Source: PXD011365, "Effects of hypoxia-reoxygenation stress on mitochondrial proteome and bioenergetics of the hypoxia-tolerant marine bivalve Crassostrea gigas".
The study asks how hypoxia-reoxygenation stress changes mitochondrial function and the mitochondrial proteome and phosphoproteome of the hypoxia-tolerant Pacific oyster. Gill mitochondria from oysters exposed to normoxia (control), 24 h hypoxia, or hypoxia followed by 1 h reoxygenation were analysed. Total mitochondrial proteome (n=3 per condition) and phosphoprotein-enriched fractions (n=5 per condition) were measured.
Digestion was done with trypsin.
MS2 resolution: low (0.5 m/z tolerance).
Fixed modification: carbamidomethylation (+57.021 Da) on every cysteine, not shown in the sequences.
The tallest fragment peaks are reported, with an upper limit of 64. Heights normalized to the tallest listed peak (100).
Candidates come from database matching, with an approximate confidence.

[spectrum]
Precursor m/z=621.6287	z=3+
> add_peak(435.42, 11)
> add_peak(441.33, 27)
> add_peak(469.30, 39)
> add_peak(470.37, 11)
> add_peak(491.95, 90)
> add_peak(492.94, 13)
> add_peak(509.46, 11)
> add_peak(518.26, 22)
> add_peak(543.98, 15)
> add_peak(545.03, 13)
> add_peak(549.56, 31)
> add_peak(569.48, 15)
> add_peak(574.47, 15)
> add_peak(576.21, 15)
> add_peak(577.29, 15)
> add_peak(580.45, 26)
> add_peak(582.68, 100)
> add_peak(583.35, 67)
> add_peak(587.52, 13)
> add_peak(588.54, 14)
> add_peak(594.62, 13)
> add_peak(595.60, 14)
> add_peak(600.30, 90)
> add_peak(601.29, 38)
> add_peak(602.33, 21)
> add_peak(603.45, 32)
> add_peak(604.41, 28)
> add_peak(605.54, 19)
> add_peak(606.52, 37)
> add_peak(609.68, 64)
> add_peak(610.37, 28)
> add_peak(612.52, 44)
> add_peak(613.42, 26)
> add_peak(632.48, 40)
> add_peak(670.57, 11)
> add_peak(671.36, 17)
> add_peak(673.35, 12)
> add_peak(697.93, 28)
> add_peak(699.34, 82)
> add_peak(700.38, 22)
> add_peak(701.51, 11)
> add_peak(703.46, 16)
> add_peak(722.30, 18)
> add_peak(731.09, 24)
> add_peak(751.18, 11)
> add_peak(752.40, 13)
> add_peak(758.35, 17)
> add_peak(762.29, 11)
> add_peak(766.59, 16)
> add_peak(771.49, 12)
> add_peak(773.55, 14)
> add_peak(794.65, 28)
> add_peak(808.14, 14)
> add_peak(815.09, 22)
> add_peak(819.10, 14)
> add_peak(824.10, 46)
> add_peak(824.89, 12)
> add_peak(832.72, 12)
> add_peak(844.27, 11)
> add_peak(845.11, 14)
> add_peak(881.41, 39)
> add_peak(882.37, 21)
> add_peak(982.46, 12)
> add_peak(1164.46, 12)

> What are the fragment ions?
y3 +FFR at 469.30, y4 +M at 600.30, y5 +V at 699.34, y8 +PGE at 982.46, y8^2 at 491.95, y9^2 +D at 549.56, y14^2 at 819.10, b8 at 881.41, b8^2 at 441.33, b10^2 +PG at 518.26, b11 +E at 1164.46, b11^2 at 582.68, b12^2 +V at 632.48, b13^2 +M at 697.93, b14^2 +F at 771.49, b15^2 +F at 845.11, y3 iso1 at 470.37, y4 iso1 at 601.29, y5 iso1 at 700.38, b8 iso1 at 882.37

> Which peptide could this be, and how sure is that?
LLNHAGCDPGEVMFFR, confident

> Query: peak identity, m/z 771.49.
m/z 771.49 is due to b14^2, that is, the first 14 residues (LLNHAGCDPGEVMF), charge 2+.

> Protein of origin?
Nucleoside phosphorylase domain-containing protein (A0A8W8N7A1), residues 125 to 140 (other genes whose proteins hold it: 2).